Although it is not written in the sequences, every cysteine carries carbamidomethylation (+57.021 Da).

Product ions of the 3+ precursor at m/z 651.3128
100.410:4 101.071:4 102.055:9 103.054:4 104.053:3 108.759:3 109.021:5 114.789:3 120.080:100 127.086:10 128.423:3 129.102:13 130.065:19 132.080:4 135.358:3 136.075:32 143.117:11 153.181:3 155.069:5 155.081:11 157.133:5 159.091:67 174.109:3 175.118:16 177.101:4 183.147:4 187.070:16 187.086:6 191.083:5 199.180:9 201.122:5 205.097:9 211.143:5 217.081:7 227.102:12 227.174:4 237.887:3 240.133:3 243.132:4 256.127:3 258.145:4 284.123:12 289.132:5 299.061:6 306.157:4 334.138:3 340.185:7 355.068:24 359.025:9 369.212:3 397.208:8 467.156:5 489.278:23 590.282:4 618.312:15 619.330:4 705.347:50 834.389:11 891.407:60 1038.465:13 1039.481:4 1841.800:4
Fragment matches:
m/z 175.118: y1 +R
m/z 489.278: y4 +SNI
m/z 618.312: y5 +E
m/z 705.347: y6 +S
m/z 834.389: y7 +E
m/z 891.407: y8 +G
m/z 1038.465: y9 +F
m/z 155.081: b2 +GP
m/z 284.123: b3 +E
m/z 397.208: b4 +L
m/z 127.086: a2
m/z 256.127: a3
m/z 369.212: a4
m/z 177.101: FG-CO internal
m/z 187.070: GE internal
m/z 199.180: LL-CO internal
m/z 201.122: LS internal
m/z 205.097: FG internal
m/z 217.081: ES internal
m/z 227.102: PE internal
m/z 227.174: LL internal
m/z 243.132: EL internal
m/z 334.138: FGE internal
m/z 340.185: PEL internal
m/z 102.055: immonium E
m/z 104.053: immonium M
m/z 120.080: immonium F
m/z 159.091: immonium W
Top hit: GPELLSMWFGESESNIR
How sure: 99%
Other possibilities: none
Modifications: none
Calculated monoisotopic mass: 1950.9146 Da
Protein: AAA family ATPase (DASC09_051780, A0AAV5QSQ0)
Measured neutral mass: 1950.917 Da
Order taken from the database: G1-P2, L5-W8, S14-I16

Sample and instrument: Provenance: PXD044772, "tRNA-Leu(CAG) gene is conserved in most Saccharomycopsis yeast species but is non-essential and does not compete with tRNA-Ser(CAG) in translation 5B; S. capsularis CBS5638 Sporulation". The sample is from Saccharomycopsis capsularis. Sample conditions: strain: CBS5638; material: cells; treatment: sporulation; time: 24 days; medium: YM agar. Cleaved with trypsin. The instrument used was Q Exactive. The software merged each recognised isotope cluster into one peak at charge 1.